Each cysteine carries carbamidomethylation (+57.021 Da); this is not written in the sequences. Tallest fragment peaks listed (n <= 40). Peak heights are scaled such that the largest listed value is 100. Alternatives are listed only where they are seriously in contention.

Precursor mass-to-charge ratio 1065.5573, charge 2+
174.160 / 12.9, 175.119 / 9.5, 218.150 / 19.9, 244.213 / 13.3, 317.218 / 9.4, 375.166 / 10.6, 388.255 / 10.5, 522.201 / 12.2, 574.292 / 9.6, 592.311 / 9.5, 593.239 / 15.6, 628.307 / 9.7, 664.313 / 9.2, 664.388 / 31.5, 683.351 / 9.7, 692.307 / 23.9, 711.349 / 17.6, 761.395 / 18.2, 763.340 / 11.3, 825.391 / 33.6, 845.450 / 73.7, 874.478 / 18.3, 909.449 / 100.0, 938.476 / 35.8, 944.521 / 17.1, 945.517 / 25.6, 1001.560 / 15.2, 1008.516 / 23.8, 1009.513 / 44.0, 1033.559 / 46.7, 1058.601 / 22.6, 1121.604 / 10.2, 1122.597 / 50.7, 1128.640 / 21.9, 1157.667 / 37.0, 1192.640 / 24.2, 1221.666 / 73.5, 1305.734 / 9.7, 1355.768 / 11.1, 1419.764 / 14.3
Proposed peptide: LLM[+15.9949]EAHNIAIVPGYGM[+15.9949]AVAK
Confidence: very high
Elemental formula: C95H156N24O27S2 | Mass error: -0.6 ppm | Matched intensity: 86% | Bonds covered: 11 of 19 | Residues whose order the peaks leave open: L1-A5, P12-Y14, G15-M16, A19-K20
What each peak is: 218.150 [y2]; 317.218 [y3]; 375.166 [int. PGYG]; 388.255 [y4]; 522.201 [int. PGYGM[+15.9949]]; 574.292 [b5]; 592.311 [y6]; 593.239 [int. PGYGM[+15.9949]A]; 683.351 [a6]; 711.349 [b6]; 761.395 [b14-NH3²⁺]; 825.391 [b7]; 845.450 [y9-CH4SO]; 874.478 [b8-CH4SO]; 909.449 [y9]; 938.476 [b8]; 944.521 [y10-CH4SO]; 945.517 [b9-CH4SO]; 1008.516 [y10]; 1009.513 [b9]; 1033.559 [precursor-CH4SO²⁺]; 1058.601 [b10-CH4SO]; 1121.604 [y11]; 1122.597 [b10]; 1128.640 [y12-CH4SO]; 1157.667 [b11-CH4SO]; 1192.640 [y12]; 1221.666 [b11]; 1305.734 [y13]; 1355.768 [y14-CH4SO]; 1419.764 [y14]

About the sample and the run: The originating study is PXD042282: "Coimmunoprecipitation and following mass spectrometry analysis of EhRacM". Source organism: Entamoeba histolytica HM-1:IMSS. Sample conditions: strain: HM-1:IMSS; material: trophozoites; genotype: empty vector (pEhEx-HA mock); treatment: DSP crosslinking; medium: BIS medium; extract: anti-HA co-immunoprecipitation eluate. Proteins were digested with trypsin. Data acquired on Orbitrap Fusion Lumos.